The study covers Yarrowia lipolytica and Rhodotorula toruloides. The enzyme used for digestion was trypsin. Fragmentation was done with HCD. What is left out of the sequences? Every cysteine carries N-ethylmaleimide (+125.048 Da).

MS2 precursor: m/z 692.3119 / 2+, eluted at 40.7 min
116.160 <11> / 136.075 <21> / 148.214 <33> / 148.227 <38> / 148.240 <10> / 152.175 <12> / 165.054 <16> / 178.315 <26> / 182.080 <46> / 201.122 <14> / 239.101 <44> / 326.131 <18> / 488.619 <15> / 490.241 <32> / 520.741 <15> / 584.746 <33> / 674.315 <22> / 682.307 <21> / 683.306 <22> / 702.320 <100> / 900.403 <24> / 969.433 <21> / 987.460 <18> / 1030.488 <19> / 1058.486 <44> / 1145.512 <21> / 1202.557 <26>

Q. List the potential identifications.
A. RFGEPDPTSASGY
Match confidence: 99%
Next best: nothing close

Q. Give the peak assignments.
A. 702.320 is b(6), 182.080 is y(1), 239.101 is y(2), 1058.486 is b(10), 490.241 is b(4), 1202.557 is b(12), 900.403 is b(8), 683.306 is p-H2O 2+, 682.307 is y(7), 1145.512 is b(11), 969.433 is b(9)-H2O, 136.075 is imm(Y), 1030.488 is a(10), 326.131 is y(3), 987.460 is b(9), 520.741 is b(10)-H2O 2+

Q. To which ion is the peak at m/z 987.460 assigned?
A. mz=987.460; ion=b(9); description=the first 9 residues (RFGEPDPTS), charge 1+

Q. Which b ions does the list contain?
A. b4, b6, b8, b9, b10, b11 and b12.